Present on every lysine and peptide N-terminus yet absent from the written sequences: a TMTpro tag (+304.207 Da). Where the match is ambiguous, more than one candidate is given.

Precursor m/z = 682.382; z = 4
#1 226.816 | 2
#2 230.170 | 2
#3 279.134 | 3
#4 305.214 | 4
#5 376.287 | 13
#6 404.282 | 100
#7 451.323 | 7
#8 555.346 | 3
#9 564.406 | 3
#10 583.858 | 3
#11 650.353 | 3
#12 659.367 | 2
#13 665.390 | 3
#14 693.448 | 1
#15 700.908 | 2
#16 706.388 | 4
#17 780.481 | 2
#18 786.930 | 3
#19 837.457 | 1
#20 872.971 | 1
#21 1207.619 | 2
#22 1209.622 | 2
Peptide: EGSVKGYAGDTATTSEIK
P(correct): 99%
Lower-ranked matches: none in contention
Modified residues: only the fixed ones
Chemical formula: C100[13C]21H199N23[15N]6O40
Calculated mass: 2725.4956 Da
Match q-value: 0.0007
Neutral mass: 2725.499 Da
Explained peaks: whole tag (305.214), y_1 (451.323), b_5^2 (555.346), y_2 (564.406), b_6^2 (583.858), b_4-H2O (659.367), b_7^2 (665.390), y_3 (693.448), b_8^2 (700.908), y_4 (780.481), b_10^2 (786.930), b_11^2 (837.457), b_12^2 (872.971)

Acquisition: Proteolysis: trypsin. The mass spectrometer was Orbitrap Fusion Lumos.